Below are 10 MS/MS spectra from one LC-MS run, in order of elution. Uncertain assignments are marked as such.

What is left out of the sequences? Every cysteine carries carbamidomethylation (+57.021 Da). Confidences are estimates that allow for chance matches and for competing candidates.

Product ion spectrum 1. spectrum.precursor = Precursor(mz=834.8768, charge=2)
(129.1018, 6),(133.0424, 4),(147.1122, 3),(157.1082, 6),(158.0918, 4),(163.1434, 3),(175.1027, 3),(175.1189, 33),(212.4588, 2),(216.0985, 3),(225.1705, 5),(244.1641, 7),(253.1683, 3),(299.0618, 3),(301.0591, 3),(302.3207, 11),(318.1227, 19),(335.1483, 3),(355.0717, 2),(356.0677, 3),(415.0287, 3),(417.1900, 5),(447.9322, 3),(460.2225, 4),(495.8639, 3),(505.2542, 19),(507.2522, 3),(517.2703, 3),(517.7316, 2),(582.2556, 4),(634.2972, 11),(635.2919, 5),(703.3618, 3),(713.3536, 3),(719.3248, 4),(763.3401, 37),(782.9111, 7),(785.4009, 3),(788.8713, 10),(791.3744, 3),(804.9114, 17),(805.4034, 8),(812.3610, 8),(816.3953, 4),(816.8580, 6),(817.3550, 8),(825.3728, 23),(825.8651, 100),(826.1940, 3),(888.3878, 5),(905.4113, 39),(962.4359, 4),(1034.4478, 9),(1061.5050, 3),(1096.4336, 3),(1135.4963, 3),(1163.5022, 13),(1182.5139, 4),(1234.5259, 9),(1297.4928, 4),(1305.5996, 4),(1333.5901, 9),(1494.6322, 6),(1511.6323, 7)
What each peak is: 133.0424 Imm-C(cam) | 157.1082 y1-H2O | 158.0918 y1-NH3 | 175.1189 y1 | 216.0985 TN internal | 253.1683 b2-NH3 | 318.1227 y2-NH3 | 335.1483 y2 | 417.1900 y3-NH3 | 505.2542 y4 | 517.7316 b9 2+ | 582.2556 b10 2+ | 634.2972 y5 | 703.3618 b6 | 763.3401 y6 | 825.3728 precursor-H2O 2+ | 825.8651 precursor-NH3 2+ | 888.3878 b8-NH3 | 905.4113 b8 | 1034.4478 b9 | 1096.4336 y9 | 1135.4963 a10 | 1163.5022 b10 | 1234.5259 b11 | 1297.4928 y11 | 1305.5996 a12 | 1333.5901 b12 | 1494.6322 y13-NH3 | 1511.6323 y13
Best hit: RITNSMSDEEAVCR as its M+1 isotope
Certainty: 99%
Alternative assignments: none in contention

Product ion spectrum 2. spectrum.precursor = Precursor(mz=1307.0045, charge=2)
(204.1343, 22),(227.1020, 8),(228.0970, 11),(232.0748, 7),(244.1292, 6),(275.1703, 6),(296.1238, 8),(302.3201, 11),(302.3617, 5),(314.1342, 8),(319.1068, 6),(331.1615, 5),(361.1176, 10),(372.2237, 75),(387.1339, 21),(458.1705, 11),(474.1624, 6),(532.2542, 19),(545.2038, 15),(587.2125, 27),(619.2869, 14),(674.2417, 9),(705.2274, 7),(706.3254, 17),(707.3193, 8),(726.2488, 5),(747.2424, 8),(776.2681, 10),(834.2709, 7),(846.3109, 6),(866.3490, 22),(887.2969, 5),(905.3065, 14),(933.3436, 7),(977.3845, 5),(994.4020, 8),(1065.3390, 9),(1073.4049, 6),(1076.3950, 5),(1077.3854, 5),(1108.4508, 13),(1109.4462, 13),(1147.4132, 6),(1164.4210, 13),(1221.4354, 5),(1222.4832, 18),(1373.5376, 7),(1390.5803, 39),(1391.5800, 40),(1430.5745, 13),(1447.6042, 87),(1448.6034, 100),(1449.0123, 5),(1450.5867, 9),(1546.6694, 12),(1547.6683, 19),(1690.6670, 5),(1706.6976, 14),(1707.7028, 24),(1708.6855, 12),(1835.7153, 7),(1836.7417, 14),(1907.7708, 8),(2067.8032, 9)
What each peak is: 204.1343 y2 | 227.1020 PE internal | 232.0748 b2 | 275.1703 y3 | 296.1238 SPE-H2O internal | 314.1342 SPE internal | 319.1068 b3 | 361.1176 ECA internal | 372.2237 y4 | 387.1339 PEC internal | 458.1705 PECA internal | 474.1624 CSPE internal | 532.2542 y5 | 545.2038 b5 | 587.2125 PECAE internal | 619.2869 y6 | 705.2274 b6 | 706.3254 y7 | 747.2424 PECAEC internal | 776.2681 b7 | 866.3490 y8 | 887.2969 b8-H2O | 905.3065 b8 | 977.3845 y9-NH3 | 994.4020 y9 | 1065.3390 b9 | 1108.4508 y10 | 1109.4462 y10 iso1 | 1164.4210 b10 | 1221.4354 b11 | 1373.5376 y13-H2O | 1391.5800 y13 | 1430.5745 y14-H2O | 1448.6034 y14 | 1547.6683 y15 | 1690.6670 y16-NH3 | 1707.7028 y16 | 1836.7417 y17 | 1907.7708 y18 | 2067.8032 y19
Best hit: ACSPECAECVGPAN[+0.9840]NQCSSCPAGK as its M+1 isotope
Certainty: 60%
Alternative assignments: ACSPECAECVGPANNQCSSCPAGK as its M+2 isotope [20%]; ACSPECAECVGPANN[+0.9840]QCSSCPAGK as its M+1 isotope [10%]

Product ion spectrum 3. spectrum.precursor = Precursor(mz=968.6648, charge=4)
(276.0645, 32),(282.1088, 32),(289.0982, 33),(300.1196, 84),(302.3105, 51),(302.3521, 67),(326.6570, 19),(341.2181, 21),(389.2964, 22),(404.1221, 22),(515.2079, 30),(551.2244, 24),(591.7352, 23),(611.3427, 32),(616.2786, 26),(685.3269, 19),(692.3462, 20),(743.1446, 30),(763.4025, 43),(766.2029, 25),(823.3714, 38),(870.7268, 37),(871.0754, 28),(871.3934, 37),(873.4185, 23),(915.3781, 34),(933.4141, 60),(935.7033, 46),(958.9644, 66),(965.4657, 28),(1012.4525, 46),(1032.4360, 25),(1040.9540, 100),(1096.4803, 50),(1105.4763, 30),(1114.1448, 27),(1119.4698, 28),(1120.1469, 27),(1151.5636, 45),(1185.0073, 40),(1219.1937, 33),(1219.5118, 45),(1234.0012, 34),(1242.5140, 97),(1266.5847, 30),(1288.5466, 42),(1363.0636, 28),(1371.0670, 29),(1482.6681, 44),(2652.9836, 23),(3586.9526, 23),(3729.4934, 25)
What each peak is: 276.0645 DC internal | 282.1088 PSD-H2O internal | 289.0982 CQ internal | 300.1196 PSD internal | 404.1221 DCQ internal | 515.2079 b5 | 763.4025 y6 | 823.3714 y14 2+ | 871.3934 b9 | 933.4141 y16 2+ | 965.4657 y8 | 1012.4525 y18 2+ | 1032.4360 y19-NH3 2+ | 1040.9540 y19 2+ | 1096.4803 y20-NH3 2+ | 1119.4698 y31 3+ | 1151.5636 y10 | 1185.0073 y21 2+ | 1219.1937 y34 3+ | 1234.0012 y22-NH3 2+ | 1242.5140 y22 2+ | 1266.5847 y11 | 1288.5466 b13 | 1371.0670 y25 2+ | 1482.6681 y13
Best hit: TNPSDPTGTCVSAVDCQGSAGYYTDDSVSDAKECKK as its M+1 isotope
Certainty: 90%
Alternative assignments: none in contention

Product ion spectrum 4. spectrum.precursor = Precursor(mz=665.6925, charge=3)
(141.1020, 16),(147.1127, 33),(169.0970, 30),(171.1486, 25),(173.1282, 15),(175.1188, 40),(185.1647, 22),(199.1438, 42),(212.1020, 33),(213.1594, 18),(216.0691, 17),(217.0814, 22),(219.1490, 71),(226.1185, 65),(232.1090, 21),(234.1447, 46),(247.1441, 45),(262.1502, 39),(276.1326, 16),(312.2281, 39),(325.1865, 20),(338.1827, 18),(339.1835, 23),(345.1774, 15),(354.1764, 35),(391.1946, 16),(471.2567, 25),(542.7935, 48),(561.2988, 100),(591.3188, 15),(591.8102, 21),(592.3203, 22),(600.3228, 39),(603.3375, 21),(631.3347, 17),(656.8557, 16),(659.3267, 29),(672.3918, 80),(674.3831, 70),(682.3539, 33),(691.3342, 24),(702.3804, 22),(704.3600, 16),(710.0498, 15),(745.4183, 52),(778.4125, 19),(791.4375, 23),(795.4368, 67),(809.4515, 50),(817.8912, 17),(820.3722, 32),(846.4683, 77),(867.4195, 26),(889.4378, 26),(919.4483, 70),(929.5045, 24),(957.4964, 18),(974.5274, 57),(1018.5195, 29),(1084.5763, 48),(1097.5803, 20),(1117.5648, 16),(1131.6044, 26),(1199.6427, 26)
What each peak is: 175.1188 y1 | 262.1502 y2 | 325.1865 PNI internal | 354.1764 PQQ internal | 391.1946 y3 | 471.2567 b4 | 542.7935 y10-H2O 2+ | 561.2988 y5 | 591.3188 y11-H2O 2+ | 591.8102 y11-NH3 2+ | 600.3228 y11 2+ | 674.3831 y6 | 682.3539 b6 | 745.4183 y7 | 778.4125 b7-NH3 | 795.4368 b7 | 846.4683 y8 | 957.4964 y9-NH3 | 974.5274 y9 | 1084.5763 y10-H2O | 1199.6427 y11
Best hit: LKNDPNIPQQTALGIESR as its M+1 isotope
Certainty: 99%
Alternative assignments: none in contention

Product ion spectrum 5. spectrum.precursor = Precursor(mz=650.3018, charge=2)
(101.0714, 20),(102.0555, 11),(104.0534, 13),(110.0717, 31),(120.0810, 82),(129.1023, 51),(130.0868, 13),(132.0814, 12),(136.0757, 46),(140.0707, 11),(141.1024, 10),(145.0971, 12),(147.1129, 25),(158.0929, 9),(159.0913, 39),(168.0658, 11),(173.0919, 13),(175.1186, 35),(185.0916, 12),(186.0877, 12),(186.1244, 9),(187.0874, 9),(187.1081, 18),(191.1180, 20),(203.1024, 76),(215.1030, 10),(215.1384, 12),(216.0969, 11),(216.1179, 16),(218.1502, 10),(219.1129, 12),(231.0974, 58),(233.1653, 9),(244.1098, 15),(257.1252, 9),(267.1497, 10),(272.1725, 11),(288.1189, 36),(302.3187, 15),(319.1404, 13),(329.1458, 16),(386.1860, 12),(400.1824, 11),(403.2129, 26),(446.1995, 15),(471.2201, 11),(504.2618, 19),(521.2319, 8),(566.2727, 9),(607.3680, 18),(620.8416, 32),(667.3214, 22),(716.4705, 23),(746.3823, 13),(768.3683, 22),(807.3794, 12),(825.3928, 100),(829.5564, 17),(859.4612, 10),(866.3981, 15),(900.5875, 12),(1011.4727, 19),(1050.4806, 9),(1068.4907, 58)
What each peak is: 102.0555 Imm-E | 104.0534 Imm-M | 136.0757 Imm-Y | 158.0929 y1-NH3 | 159.0913 Imm-W | 175.1186 y1 | 203.1024 a2 | 231.0974 b2 | 244.1098 GW internal | 288.1189 b3 | 386.1860 y3-NH3 | 403.2129 y3 | 504.2618 y4 | 667.3214 y5 | 768.3683 y6 | 807.3794 y7-H2O | 825.3928 y7 | 1011.4727 y8 | 1050.4806 y9-H2O | 1068.4907 y9
Best hit: TEGWGTYTPMR as its M+1 isotope
Certainty: 90%
Alternative assignments: none in contention

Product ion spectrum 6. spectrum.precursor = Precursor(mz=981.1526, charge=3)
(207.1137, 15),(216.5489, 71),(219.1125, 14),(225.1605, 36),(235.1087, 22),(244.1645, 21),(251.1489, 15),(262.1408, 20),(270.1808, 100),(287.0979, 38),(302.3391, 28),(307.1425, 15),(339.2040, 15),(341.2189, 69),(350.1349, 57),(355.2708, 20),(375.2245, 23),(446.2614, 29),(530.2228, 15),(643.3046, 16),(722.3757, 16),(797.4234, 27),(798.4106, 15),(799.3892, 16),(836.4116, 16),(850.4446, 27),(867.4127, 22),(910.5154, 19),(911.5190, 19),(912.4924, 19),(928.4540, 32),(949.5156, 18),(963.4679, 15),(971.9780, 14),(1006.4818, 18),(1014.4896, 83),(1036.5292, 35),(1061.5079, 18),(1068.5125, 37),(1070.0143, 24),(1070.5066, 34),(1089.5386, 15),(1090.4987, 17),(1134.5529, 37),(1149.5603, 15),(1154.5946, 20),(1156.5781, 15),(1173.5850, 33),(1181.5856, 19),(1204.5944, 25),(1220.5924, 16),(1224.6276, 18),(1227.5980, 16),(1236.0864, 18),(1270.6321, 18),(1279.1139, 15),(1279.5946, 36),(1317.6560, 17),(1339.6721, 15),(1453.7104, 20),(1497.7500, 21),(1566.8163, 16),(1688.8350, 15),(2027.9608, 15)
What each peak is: 287.0979 b3 | 643.3046 b7 | 910.5154 y8 | 911.5190 y8 iso1 | 1224.6276 y11 | 1270.6321 y23 2+ | 1339.6721 y12 | 1453.7104 y13 | 1566.8163 y14
Best hit: GNDLTAAHTAHHFLNN[+0.9840]ANEGAAYLIFR as its M+2 isotope
Certainty: 40%
Alternative assignments: GNDLTAAHTAHHFLNNAN[+0.9840]EGAAYLIFR as its M+2 isotope [10%]

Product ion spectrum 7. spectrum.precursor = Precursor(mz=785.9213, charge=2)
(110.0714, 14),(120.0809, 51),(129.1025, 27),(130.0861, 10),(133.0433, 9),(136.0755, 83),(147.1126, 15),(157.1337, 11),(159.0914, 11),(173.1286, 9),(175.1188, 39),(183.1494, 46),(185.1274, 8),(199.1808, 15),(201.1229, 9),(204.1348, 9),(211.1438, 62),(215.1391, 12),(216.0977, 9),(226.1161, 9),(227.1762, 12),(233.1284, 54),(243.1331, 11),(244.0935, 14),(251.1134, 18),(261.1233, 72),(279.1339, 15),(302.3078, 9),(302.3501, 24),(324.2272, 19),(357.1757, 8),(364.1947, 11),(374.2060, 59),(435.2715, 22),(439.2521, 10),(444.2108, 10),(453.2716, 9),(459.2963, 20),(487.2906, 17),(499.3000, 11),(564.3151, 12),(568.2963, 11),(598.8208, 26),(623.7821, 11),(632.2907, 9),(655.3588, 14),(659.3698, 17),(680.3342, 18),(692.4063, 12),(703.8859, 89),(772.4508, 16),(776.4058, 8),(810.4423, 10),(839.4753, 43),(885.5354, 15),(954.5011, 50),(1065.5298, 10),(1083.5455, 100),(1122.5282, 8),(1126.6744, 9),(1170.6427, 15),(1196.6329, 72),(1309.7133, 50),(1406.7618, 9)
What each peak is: 120.0809 Imm-F | 136.0755 Imm-Y | 175.1188 y1 | 183.1494 PL-CO internal | 199.1808 LI-CO internal | 211.1438 PL internal | 215.1391 IE-CO internal | 227.1762 LI internal | 233.1284 a2 | 243.1331 IE internal | 261.1233 b2 | 324.2272 PLI internal | 374.2060 b3 | 435.2715 y3 | 453.2716 PLIE internal | 459.2963 a4 | 487.2906 b4 | 564.3151 y4 | 568.2963 PLIED internal | 598.8208 y9 2+ | 655.3588 y10 2+ | 692.4063 y5 | 703.8859 y11 2+ | 776.4058 precursor-H2O 2+ | 839.4753 y6 | 954.5011 y7 | 1065.5298 y8-H2O | 1083.5455 y8 | 1196.6329 y9 | 1309.7133 y10 | 1406.7618 y11
Best hit: YPLIEDFKELFR as its M+1 isotope
Certainty: 99%
Alternative assignments: none in contention

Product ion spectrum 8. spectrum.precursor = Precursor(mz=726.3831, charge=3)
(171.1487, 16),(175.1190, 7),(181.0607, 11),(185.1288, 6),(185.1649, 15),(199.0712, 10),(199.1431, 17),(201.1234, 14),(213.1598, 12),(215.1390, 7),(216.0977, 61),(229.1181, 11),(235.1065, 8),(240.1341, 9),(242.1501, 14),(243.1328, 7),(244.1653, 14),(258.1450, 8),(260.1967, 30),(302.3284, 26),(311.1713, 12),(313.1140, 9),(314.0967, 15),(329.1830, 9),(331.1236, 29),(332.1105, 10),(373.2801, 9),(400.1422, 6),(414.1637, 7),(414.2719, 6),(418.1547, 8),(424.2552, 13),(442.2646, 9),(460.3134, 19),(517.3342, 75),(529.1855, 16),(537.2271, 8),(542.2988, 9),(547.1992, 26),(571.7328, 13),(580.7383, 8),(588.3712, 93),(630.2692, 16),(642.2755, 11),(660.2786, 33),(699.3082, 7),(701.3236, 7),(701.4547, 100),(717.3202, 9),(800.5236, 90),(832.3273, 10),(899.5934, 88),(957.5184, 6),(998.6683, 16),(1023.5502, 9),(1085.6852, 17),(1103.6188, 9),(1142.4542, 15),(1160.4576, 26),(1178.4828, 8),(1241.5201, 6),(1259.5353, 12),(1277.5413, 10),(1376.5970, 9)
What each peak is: 171.1487 VV-CO internal | 185.1288 LA internal | 185.1649 VL-CO internal | 199.0712 b2-NH3 | 199.1431 VV internal | 201.1234 SI internal | 213.1598 VL internal | 215.1390 EI-CO internal | 216.0977 b2 | 240.1341 GSI-H2O internal | 242.1501 LAG internal | 243.1328 EI internal | 258.1450 GSI internal | 260.1967 y2 | 313.1140 b3-H2O | 314.0967 b3-NH3 | 329.1830 LAGS internal | 331.1236 b3 | 332.1105 DSE internal | 373.2801 y3 | 400.1422 b4-H2O | 418.1547 b4 | 460.3134 y4 | 517.3342 y5 | 529.1855 b5-H2O | 547.1992 b5 | 588.3712 y6 | 642.2755 b6-H2O | 660.2786 b6 | 701.4547 y7 | 800.5236 y8 | 832.3273 b8 | 899.5934 y9 | 998.6683 y10 | 1085.6852 y11 | 1160.4576 b12-H2O | 1178.4828 b12 | 1259.5353 b13-H2O | 1277.5413 b13
Best hit: SQDSEIGDGTTSVVVLAGSILK as its M+1 isotope
Certainty: 99%
Alternative assignments: none in contention

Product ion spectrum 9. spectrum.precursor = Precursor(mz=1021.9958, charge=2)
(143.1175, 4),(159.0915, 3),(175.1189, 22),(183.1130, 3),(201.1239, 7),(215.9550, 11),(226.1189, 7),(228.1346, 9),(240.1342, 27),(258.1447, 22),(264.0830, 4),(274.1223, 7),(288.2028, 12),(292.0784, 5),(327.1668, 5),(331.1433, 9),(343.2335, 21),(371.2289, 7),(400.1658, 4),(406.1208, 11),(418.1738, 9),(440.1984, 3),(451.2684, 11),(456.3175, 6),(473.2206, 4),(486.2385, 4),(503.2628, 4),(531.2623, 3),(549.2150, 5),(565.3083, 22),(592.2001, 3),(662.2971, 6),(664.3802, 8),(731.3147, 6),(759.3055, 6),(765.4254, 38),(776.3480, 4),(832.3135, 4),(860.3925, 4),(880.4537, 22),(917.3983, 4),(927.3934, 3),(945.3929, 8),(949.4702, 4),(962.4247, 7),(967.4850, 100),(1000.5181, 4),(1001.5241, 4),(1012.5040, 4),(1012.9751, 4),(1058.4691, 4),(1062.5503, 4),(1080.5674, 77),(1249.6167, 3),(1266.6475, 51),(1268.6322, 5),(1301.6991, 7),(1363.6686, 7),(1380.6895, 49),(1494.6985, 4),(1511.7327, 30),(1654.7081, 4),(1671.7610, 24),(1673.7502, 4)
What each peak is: 159.0915 Imm-W | 175.1189 y1 | 183.1130 b2-H2O | 201.1239 b2 | 240.1342 b3-H2O | 258.1447 b3 | 264.0830 CM-CO internal | 274.1223 LC internal | 288.2028 y2 | 292.0784 CM internal | 331.1433 GLC internal | 343.2335 a4 | 371.2289 b4 | 406.1208 CMN internal | 418.1738 SGLC internal | 451.2684 y3 | 503.2628 a5 | 531.2623 b5 | 565.3083 y4 | 592.2001 CMNW internal | 662.2971 b6 | 664.3802 y5 | 765.4254 y6 | 776.3480 b7 | 880.4537 y7 | 945.3929 b8-NH3 | 949.4702 y8-H2O | 962.4247 b8 | 967.4850 y8 | 1012.9751 precursor-NH3 2+ | 1062.5503 y9-H2O | 1080.5674 y9 | 1249.6167 y10-NH3 | 1266.6475 y10 | 1363.6686 y11-NH3 | 1380.6895 y11 | 1494.6985 y12-NH3 | 1511.7327 y12 | 1671.7610 y13
Best hit: LSGLCMNWLSDTVNYIR as its M+1 isotope
Certainty: 99%
Alternative assignments: none in contention

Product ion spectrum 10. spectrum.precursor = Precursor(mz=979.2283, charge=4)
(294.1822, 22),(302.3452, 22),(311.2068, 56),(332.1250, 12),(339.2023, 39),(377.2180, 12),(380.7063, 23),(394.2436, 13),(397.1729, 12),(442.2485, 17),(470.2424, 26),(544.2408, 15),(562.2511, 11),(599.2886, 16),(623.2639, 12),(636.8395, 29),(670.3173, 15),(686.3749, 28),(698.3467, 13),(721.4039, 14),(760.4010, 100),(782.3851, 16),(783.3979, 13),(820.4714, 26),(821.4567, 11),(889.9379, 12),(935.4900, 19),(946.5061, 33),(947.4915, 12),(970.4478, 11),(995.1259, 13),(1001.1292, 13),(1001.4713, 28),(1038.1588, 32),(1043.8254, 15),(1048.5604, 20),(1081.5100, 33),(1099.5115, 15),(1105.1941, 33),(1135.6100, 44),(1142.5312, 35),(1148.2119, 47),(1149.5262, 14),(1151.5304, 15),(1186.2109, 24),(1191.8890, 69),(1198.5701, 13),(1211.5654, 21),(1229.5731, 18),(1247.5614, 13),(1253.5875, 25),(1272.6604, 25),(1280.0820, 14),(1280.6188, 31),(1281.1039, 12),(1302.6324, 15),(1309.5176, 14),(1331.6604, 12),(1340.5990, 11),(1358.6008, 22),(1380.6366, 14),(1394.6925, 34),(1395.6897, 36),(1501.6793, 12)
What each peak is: 294.1822 y2 | 311.2068 a4 | 332.1250 MEA internal | 339.2023 b4 | 442.2485 a5 | 470.2424 b5 | 599.2886 b6 | 636.8395 y11 2+ | 670.3173 b7 | 686.3749 y12 2+ | 721.4039 y6 | 783.3979 b8 | 820.4714 y7 | 889.9379 y15 2+ | 935.4900 y8 | 1001.1292 y26 3+ | 1001.4713 y26 3+ iso1 | 1043.8254 y27 3+ | 1048.5604 y9 | 1081.5100 y28 3+ | 1105.1941 y29 3+ | 1135.6100 y10 | 1148.2119 y30 3+ | 1191.8890 y31 3+ | 1211.5654 y21 2+ | 1229.5731 y32 3+ | 1272.6604 y11 | 1380.6366 b25-NH3 2+
Best hit: GPALMEAIQNQAEHCGAELLYEDVHSIDVSSRPFK as its M+2 isotope
Certainty: 80%
Alternative assignments: GPALMEAIQN[+0.9840]QAEHCGAELLYEDVHSIDVSSRPFK as its M+1 isotope [15%]

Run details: Biological source: Giardia duodenalis assemblage B. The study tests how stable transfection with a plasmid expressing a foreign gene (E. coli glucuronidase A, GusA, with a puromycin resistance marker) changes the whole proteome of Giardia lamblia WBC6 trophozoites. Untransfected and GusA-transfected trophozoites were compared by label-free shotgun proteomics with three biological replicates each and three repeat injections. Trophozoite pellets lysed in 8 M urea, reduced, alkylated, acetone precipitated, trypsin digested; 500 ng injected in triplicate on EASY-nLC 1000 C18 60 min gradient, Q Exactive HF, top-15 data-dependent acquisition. Experimental condition: strain: WBC6; material: trophozoites; genotype: wild type (untransfected); medium: modified TYI-S-33. The enzyme used for digestion was trypsin. Instrument: Q Exactive HF, HCD.